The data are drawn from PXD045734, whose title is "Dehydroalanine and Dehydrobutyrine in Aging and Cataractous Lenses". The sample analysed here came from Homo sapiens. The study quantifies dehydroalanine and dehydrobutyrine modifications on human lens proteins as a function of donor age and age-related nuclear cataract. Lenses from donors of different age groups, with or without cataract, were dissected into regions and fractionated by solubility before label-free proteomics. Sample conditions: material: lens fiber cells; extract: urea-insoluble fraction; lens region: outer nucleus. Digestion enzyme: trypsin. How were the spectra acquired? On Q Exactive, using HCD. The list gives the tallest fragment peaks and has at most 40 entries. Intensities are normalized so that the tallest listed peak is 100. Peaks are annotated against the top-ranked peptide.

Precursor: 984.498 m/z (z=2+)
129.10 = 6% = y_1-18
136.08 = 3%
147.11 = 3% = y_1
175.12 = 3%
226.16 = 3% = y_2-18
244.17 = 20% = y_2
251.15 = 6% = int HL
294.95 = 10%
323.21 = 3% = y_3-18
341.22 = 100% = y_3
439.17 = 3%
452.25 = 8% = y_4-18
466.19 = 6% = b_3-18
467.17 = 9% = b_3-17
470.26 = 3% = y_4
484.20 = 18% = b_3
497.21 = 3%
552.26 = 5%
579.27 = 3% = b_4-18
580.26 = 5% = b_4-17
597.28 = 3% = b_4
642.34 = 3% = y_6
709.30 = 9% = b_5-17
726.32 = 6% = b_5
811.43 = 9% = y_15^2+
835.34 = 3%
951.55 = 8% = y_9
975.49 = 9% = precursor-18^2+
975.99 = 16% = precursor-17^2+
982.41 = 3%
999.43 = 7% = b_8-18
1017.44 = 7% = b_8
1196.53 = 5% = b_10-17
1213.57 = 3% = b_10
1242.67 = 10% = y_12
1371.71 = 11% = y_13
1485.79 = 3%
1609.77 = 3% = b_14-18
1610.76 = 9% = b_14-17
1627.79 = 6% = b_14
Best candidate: QW[Dioxidation]HLEGSFPVLATEPPK (probable, 90%)
Mods: dioxidation on W2 | Share of listed intensity explained: 90% | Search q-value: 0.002 | From protein: Beta-crystallin B1 (CRYBB1, P53674) | Position in protein: 236-252 | Neutral mass: 1966.981 Da | Order not fixed by the main ion series: Q1-W2, G6-F8, P9-V10, A12-T13